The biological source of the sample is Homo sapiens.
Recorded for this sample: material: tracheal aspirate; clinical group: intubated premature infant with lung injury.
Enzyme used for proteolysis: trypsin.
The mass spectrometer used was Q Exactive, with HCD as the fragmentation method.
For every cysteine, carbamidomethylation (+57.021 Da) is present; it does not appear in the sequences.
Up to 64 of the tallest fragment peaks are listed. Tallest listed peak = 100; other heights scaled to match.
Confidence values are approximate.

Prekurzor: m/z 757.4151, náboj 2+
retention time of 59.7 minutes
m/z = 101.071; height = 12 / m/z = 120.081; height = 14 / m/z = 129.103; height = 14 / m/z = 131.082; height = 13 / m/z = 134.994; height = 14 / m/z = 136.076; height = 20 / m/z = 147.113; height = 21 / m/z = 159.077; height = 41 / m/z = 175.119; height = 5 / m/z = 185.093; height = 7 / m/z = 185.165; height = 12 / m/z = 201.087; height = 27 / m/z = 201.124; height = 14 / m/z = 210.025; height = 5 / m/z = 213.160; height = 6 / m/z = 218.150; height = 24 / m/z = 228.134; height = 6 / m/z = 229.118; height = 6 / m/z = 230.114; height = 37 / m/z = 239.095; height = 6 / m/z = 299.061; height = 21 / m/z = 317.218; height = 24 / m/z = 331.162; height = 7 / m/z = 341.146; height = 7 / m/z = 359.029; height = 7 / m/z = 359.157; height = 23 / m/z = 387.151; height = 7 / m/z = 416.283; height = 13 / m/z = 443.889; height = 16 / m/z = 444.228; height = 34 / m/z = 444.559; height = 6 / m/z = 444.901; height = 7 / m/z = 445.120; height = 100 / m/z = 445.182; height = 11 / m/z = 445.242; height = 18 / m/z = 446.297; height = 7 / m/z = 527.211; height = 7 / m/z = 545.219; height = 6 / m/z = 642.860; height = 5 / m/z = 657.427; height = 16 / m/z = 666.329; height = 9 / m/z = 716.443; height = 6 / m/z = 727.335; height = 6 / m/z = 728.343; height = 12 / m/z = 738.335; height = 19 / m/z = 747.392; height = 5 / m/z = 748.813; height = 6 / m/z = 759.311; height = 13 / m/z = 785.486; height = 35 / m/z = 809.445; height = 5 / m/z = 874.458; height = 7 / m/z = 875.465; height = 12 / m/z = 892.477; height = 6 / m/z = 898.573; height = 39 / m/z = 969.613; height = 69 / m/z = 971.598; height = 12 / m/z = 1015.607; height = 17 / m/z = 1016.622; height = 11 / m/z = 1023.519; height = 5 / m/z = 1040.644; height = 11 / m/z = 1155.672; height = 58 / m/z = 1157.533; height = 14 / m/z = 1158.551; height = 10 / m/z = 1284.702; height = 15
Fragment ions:
* 147.11 = y1+
* 218.15 = y2+
* 317.22 = y3+
* 416.28 = y4+
* 657.43 = y6+
* 785.49 = y7+
* 898.57 = y8+
* 969.61 = y9+
* 1040.64 = y10+
* 1155.67 = y11+
* 1284.70 = y12+
* 642.86 = y12++
* 159.08 = b2+
* 230.11 = b3+
* 359.16 = b4+
* 545.22 = b6+
* 129.10 = y1-H2O+
* 201.12 = y2-NH3+
* 341.15 = b4-H2O+
* 527.21 = b6-H2O+
* 131.08 = a2+
* 331.16 = a4+
* 185.17 = int. LV-CO
* 201.09 = int. AE
* 213.16 = int. LV
* 387.15 = int. AAEN[Deamidated]
* 101.07 = imm Q
What it could be:
1. SAAEN[Deamidated]AALQQLVVAK	0.99
Precursor mass error: +0.6 ppm; Bond coverage: 12 of 14; Taxon: Homo sapiens; Order taken from the database: S1-A2, Q10-L11